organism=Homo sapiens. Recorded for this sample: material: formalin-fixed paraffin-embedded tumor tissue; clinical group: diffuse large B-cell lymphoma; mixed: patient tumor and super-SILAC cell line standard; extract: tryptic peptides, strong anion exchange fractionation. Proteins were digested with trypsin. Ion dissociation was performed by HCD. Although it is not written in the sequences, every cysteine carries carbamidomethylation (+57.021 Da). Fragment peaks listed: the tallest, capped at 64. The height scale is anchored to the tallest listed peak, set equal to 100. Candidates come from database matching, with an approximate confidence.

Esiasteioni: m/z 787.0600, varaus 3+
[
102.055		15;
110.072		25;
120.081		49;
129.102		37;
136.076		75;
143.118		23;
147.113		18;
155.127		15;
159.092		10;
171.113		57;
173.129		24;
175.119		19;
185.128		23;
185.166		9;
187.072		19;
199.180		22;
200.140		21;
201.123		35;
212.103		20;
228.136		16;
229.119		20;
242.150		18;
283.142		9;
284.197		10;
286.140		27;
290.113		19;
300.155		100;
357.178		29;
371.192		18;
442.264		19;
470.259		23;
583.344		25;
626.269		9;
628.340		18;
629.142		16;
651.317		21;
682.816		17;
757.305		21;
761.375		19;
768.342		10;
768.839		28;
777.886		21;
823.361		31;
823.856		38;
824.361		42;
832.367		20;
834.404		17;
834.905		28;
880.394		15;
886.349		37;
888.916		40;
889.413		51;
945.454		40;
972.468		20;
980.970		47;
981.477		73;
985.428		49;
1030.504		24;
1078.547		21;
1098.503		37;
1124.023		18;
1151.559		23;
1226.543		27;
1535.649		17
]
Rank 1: LGEVALLQGN(deam)HQIVEMCYQR
Probability correct: 60%
Not ruled out: LGEVALLQGNHQ(deam)IVEMCYQR (35%)
Organism: Homo sapiens | Precursor neutral mass: 2358.158 Da
Fragment ions, assuming the first: immonium E at 102.055; immonium H at 110.072; immonium Y at 136.076; a2 at 143.118; b2 at 171.113; y1 at 175.119; int(AL) at 185.128; int(GE) at 187.072; int(EV-CO) at 201.123; int(EV) at 229.119; int(LQ) at 242.150; int(VAL) at 284.197; int(GEV) at 286.140; b3 at 300.155; int(GEVA) at 357.178; a5 at 442.264; b5 at 470.259; b6 at 583.344; y4 at 626.269; y5 at 757.305; y12^2+ at 768.342; y13-H2O^2+ at 823.361; y13-NH3^2+ at 823.856; y13-NH3^2+ isotope at 824.361; y13^2+ at 832.367; y14-NH3^2+ at 880.394; y6 at 886.349; y14^2+ at 888.916; y14^2+ isotope at 889.413; y15^2+ at 945.454; y16-NH3^2+ at 972.468; y16^2+ at 980.970; y16^2+ isotope at 981.477; y7 at 985.428; y17^2+ at 1030.504; y8 at 1098.503; y9 at 1226.543; y12 at 1535.649